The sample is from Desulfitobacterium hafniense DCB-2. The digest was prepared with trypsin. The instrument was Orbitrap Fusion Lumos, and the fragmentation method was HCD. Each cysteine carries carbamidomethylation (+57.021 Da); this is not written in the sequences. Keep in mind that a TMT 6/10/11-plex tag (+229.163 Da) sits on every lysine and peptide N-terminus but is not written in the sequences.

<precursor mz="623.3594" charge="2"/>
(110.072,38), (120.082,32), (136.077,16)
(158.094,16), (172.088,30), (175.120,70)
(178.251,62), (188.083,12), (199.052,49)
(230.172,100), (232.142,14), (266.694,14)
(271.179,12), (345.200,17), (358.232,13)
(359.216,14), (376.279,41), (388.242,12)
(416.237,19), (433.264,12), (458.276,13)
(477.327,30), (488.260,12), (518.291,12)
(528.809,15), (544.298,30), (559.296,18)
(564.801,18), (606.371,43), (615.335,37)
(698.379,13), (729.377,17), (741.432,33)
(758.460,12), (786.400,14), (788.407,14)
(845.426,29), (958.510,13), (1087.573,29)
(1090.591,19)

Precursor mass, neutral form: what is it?
1244.704 Da; that is (m/z − 1.00728) times 2.

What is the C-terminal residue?
Arginine (R).

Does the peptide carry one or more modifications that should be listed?
No, nothing to report.

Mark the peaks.
230.17: whole tag, 175.12: y1, 741.43: y7-NH3, 845.43: b6, 559.30: b3, 158.09: y1-NH3, 788.41: b5, 359.22: b1, 958.51: b7, 758.46: y7, 271.18: y2-NH3, 488.26: b2

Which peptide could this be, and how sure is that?
  EEAQTGILR (0.99)

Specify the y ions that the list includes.
y1 and y7.

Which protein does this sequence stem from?
Extracellular solute-binding protein family 1 (Dhaf_4723, B8FYW6), residues 331 to 339.

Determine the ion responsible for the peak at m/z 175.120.
The signal at m/z 175.120 corresponds to y1, namely the last residue (R), charge 1+.

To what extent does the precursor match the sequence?
Calculation gives m/z 623.3537, hence an error of +9.2 ppm.